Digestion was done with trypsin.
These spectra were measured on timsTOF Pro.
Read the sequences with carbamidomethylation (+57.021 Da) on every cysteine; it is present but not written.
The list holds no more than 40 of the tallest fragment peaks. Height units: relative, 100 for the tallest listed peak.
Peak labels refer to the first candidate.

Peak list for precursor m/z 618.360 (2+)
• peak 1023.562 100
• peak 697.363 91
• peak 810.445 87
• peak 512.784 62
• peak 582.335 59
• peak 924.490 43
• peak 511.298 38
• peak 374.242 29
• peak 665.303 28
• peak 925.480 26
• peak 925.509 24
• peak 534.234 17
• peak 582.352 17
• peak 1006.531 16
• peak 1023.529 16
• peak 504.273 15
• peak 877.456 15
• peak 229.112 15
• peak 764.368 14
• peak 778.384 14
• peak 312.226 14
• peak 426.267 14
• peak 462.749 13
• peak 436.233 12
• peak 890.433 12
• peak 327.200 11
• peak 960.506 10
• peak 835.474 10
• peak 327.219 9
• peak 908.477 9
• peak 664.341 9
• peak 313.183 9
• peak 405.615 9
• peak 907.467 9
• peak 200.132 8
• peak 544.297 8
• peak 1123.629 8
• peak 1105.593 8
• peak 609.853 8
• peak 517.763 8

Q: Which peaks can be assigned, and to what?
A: [(312.226, "b3"), (374.242, "y3"), (426.267, "b4"), (436.233, "internal AHNL"), (462.749, "y8++"), (511.298, "y4"), (582.335, "y5"), (609.853, "precursor-NH3++"), (697.363, "y6"), (810.445, "y7"), (907.467, "y8-NH3"), (908.477, "y8-NH3 13C"), (924.490, "y8"), (1006.531, "y9-NH3"), (1023.562, "y9"), (1105.593, "y10-NH3")]

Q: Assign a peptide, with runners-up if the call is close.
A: LVVNIDAHNLK [99%]

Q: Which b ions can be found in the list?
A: b3 and b4.